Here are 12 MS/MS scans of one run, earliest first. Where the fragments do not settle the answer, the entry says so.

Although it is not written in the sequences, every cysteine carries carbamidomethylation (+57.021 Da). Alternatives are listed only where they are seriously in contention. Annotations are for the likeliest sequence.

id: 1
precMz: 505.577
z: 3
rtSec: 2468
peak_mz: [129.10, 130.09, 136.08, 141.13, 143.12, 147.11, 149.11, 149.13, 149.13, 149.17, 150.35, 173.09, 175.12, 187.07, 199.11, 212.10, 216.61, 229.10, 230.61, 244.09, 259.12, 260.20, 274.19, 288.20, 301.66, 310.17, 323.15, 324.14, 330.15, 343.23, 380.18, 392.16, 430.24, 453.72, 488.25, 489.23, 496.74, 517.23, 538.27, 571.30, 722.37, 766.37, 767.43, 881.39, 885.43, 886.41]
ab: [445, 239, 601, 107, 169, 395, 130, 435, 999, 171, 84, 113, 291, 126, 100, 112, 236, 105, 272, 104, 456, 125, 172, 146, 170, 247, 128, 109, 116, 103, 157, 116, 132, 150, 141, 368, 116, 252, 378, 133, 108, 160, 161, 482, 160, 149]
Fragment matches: 147.11 (y1 +K), 310.17 (y2 +Y), 538.27 (y4 +PM), 885.43 (y7 +EFA), 323.15 (b4), 230.61 (b5^2 +H), 517.23 (b6 +G), 259.12 (b6^2), 380.18 (b8^2 +IE), 453.72 (b9^2 +F), 489.23 (b10^2 +A), 129.10 (y1-H2O), 130.09 (y1-NH3), 392.16 (internal-PMY), 136.08 (immonium Y)
Assignment: HAGGHGIEFAPMYK (secure, 99%)
Calculated monoisotopic mass: 1513.7136 Da | Bonds covered: 9 of 13 | Protein match: Discoidin domain-containing receptor 2 (DDR2, Q16832)

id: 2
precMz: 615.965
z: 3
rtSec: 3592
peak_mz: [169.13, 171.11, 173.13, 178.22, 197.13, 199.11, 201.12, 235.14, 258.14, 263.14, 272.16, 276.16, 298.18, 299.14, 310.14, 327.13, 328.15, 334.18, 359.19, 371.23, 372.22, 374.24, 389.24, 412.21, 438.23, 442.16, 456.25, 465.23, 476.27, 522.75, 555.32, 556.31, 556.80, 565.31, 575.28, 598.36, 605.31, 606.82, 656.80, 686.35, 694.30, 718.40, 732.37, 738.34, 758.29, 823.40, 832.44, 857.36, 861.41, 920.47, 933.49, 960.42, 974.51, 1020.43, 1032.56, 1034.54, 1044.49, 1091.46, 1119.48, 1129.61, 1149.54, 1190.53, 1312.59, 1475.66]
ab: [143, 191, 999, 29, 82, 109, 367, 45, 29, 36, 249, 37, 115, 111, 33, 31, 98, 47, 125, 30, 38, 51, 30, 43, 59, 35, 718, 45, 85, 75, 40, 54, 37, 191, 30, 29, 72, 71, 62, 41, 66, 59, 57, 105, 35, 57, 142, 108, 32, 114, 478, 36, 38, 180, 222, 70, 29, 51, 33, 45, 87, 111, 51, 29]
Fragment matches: 359.19 (y3 +PDK), 456.25 (y4 +P), 555.32 (y5 +V), 686.35 (y6 +M), 823.40 (y7 +H), 412.21 (y7^2), 920.47 (y8 +P), 1149.54 (y10 +DN), 575.28 (y10^2), 1312.59 (y11 +Y), 656.80 (y11^2), 1475.66 (y12 +Y), 738.34 (y12^2), 201.12 (b2 +SI), 272.16 (b3 +A), 371.23 (b4 +V), 438.23 (y4-H2O), 173.13 (a2), 169.13 (internal-VP-CO), 171.11 (internal-AV), 197.13 (internal-VP), 235.14 (internal-VY-CO), 263.14 (internal-VY), 299.14 (internal-YY-CO), 310.14 (internal-PPD), 327.13 (internal-YY), 334.18 (internal-AVY), 442.16 (internal-YYD), 465.23 (internal-PHMV)
Assignment: SIAVYYDNPHMVPPDK (secure, 99%)
Calculated monoisotopic mass: 1844.8767 Da | Bonds covered: 11 of 15 | Protein match: Testis-expressed protein 264 (TEX264, Q9Y6I9)

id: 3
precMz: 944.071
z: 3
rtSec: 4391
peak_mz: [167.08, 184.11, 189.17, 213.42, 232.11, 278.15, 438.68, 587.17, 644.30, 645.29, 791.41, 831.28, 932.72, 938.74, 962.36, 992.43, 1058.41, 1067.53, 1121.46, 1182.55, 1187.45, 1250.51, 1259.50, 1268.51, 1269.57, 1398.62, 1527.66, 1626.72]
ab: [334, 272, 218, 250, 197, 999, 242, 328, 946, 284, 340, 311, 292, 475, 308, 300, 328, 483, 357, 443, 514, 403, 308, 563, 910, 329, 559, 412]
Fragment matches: 278.15 (y2 +MK), 791.41 (y6), 1067.53 (y8 +EF), 1182.55 (y9 +D), 1269.57 (y10 +S), 1398.62 (y11 +E), 1527.66 (y12 +E), 1626.72 (y13 +V), 962.36 (b9), 587.17 (b5-H2O), 831.28 (b7-NH3), 1058.41 (b10-NH3), 1187.45 (b11-NH3), 1268.51 (b22-NH3^2), 232.11 (a2)
Assignment: QMDDDKDGGIEVEESDEFIREDMK (probable, 90%)
Calculated monoisotopic mass: 2829.1957 Da | Bonds covered: 9 of 23 | Protein match: Stromal interaction molecule 2 (STIM2, Q9P246)

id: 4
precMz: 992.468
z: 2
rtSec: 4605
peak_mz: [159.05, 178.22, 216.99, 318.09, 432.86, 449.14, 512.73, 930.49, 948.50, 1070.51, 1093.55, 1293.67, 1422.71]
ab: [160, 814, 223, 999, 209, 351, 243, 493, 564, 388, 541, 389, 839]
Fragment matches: 930.49 (y8), 1093.55 (y9 +Y), 1293.67 (y11 +TV), 1422.71 (y12 +E), 318.09 (b3 +SDD), 449.14 (b4 +M)
Assignment: SDDMIETVYNDRGEIVK (probable, 90%)
Calculated monoisotopic mass: 1982.9255 Da | Bonds covered: 6 of 16 | Protein match: Rho guanine nucleotide exchange factor 10 (ARHGEF10, O15013)

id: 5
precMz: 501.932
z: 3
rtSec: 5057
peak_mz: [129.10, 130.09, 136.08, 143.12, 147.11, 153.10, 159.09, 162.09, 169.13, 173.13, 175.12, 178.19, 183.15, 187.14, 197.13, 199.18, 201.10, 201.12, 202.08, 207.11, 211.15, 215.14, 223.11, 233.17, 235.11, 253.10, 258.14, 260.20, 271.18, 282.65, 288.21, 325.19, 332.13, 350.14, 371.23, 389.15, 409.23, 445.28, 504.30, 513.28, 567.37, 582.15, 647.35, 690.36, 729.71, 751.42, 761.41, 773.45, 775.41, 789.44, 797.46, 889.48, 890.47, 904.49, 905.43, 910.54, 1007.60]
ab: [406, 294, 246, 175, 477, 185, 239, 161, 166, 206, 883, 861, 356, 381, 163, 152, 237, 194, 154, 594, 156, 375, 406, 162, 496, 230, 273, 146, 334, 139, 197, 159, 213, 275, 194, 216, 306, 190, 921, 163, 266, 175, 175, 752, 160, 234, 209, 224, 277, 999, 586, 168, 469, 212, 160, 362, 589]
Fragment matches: 147.11 (y1 +K), 260.20 (y2 +I), 187.14 (y3^2 +L), 567.37 (y5 +HG), 797.46 (y7 +TE), 910.54 (y8 +L), 1007.60 (y9 +P), 504.30 (y9^2), 235.11 (b2 +FS), 350.14 (b3 +D), 129.10 (y1-H2O), 130.09 (y1-NH3), 332.13 (b3-H2O), 207.11 (a2)
Assignment: FSDFPLTEHGLIK (secure, 99%)
Calculated monoisotopic mass: 1502.7769 Da | Bonds covered: 9 of 12 | Protein match: Cone cGMP-specific 3',5'-cyclic phosphodiesterase subunit alpha' (PDE6C, P51160)

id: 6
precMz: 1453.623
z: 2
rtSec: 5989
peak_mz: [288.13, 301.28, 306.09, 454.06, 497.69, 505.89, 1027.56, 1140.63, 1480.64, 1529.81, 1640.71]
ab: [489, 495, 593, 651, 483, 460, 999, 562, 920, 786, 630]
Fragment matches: 1480.64 (y12), 288.13 (b3 +VMG)
Assignment: VMGIVENMSGFTCPHCTECTSVFSR (uncertain, 60%)

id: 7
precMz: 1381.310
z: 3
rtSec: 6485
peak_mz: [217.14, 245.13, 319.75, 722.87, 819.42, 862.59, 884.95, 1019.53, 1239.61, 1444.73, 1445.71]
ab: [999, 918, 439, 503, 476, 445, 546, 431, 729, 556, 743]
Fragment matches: 819.42 (y8), 1019.53 (y10 +SL), 1444.73 (y14), 722.87 (y14^2), 245.13 (b2 +ML), 217.14 (a2)
Assignment: MLFSPEEMDLSQEQPLDAQQGPPEPAQESLSGSESKPK (uncertain, 60%)

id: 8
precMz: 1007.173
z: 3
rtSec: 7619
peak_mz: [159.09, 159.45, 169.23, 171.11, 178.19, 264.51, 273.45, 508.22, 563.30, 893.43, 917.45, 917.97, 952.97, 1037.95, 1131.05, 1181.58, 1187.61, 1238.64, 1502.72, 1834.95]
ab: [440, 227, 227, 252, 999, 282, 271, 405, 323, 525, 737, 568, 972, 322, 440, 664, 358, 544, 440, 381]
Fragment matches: 508.22 (y4), 917.45 (y15^2), 952.97 (y16^2 +A), 1131.05 (y19^2 +DQI), 1181.58 (y20^2 +T), 171.11 (b2 +AV), 159.09 (immonium W)
Assignment: AVTSWLTDQIAPAYWRPNSQILSCNK (uncertain, 60%)

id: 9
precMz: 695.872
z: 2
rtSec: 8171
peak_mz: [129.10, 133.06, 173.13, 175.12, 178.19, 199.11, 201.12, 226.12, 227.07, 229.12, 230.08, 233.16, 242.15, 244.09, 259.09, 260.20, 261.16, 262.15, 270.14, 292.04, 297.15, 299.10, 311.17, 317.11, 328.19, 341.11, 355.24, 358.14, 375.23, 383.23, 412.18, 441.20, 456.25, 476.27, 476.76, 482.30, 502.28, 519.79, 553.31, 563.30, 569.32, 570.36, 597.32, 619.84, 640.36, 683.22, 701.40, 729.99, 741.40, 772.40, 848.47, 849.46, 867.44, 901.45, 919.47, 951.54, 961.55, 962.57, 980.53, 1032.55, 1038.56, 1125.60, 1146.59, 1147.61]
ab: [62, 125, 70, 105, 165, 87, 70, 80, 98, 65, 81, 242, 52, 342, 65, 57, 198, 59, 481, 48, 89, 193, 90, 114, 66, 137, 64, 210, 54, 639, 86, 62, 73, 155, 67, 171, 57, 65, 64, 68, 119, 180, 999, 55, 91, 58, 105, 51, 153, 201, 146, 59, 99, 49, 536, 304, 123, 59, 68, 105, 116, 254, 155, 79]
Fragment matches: 260.20 (y2 +LK), 570.36 (y5 +PNV), 701.40 (y6 +M), 848.47 (y7 +F), 961.55 (y8 +L), 230.08 (b2 +DN), 317.11 (b3 +S), 129.10 (y1-H2O), 299.10 (b3-H2O), 412.18 (b4-H2O)
Assignment: DNSLLFMPNVLK (probable, 90%)
Calculated monoisotopic mass: 1389.7326 Da | Bonds covered: 7 of 11 | Protein match: FERM and PDZ domain-containing protein 4 (FRMPD4, Q14CM0)
Likely also present: LFETVEELSSPLTAHVTGR, 3+, precursor 696.03. Ions: 175.12 (y1), 261.16 (b2), 640.36 (y6), 741.40 (y7), 951.54 (y9), 1125.60 (y11)

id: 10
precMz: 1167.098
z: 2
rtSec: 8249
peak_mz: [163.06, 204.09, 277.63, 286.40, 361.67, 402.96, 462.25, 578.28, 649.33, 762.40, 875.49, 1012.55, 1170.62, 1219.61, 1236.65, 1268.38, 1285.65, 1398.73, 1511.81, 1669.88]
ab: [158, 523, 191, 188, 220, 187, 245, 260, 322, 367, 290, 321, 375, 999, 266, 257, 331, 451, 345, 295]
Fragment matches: 578.28 (y5), 649.33 (y6 +A), 762.40 (y7 +L), 875.49 (y8 +L), 1012.55 (y9 +H), 1170.62 (y11 +SA), 1285.65 (y12 +D), 1398.73 (y13 +L), 1511.81 (y14 +L), 1669.88 (y16 +SA)
Assignment: FAVSQMSALLDSAHLLASSTQR (probable, 90%)
Calculated monoisotopic mass: 2332.1845 Da | Bonds covered: 10 of 21 | Protein match: AP-3 complex subunit delta-1 (AP3D1, O14617)

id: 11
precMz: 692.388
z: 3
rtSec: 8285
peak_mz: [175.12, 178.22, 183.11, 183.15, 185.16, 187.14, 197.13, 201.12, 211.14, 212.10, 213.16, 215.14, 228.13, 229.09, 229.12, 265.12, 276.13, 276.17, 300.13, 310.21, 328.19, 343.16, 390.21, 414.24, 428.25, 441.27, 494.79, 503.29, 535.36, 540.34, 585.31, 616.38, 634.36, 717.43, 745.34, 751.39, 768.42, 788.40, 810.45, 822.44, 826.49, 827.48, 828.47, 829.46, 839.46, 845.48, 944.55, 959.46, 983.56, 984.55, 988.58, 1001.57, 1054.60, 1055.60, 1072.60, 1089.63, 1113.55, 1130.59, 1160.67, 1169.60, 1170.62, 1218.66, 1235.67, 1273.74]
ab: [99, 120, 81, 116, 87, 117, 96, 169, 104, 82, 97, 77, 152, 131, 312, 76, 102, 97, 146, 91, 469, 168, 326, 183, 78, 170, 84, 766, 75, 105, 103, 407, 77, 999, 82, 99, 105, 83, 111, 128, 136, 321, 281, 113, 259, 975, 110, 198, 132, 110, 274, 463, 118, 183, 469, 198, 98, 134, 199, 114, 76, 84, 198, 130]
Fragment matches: 535.36 (y4), 988.58 (y8), 494.79 (y8^2), 1089.63 (y9 +T), 1160.67 (y10 +A), 1273.74 (y11 +L), 810.45 (y14^2 +AFQ), 228.13 (b3 +GGL), 343.16 (b4 +D), 1072.60 (y9-NH3)
Assignment: GGLDLAFQLATPNEIFLKK (probable, 90%)
Calculated monoisotopic mass: 2074.1463 Da | Bonds covered: 8 of 18 | Protein match: Ufm1-specific protease 2 (UFSP2, Q9NUQ7)
Likely also present: LDVLVNNAYAGVQTILNTR, 3+, precursor 692.05. Ions: 175.12 (y1), 229.12 (b2), 276.17 (y2), 328.19 (b3), 390.21 (y3), 441.27 (b4), 503.29 (y4), 540.34 (b5), 616.38 (y5), 717.43 (y6), 768.42 (b7), 839.46 (b8), 845.48 (y7), 944.55 (y8), 1001.57 (y9), 1130.59 (b11), 1235.67 (y11)

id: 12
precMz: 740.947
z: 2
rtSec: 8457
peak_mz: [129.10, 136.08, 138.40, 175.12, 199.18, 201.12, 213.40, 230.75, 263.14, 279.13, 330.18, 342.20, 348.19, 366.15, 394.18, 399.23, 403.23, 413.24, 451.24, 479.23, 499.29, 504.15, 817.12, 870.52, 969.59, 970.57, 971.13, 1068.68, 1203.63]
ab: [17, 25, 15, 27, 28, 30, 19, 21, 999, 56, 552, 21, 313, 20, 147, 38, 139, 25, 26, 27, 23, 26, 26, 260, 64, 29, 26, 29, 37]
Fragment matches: 175.12 (y1 +R), 870.52 (y7), 969.59 (y8 +V), 342.20 (b3 +LLD), 413.24 (b4 +A), 399.23 (y3-NH3), 199.18 (a2)
Assignment: LLDAVVPFLPLQR (probable, 90%)
Calculated monoisotopic mass: 1479.8813 Da | Bonds covered: 5 of 12 | Protein match: Torsin-2A (TOR2A, Q5JU69)

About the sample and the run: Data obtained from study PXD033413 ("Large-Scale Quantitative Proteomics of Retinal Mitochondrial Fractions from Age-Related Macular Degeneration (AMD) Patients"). The sample comes from Homo sapiens. Cleaved with trypsin. MS instrument: Orbitrap Fusion Lumos.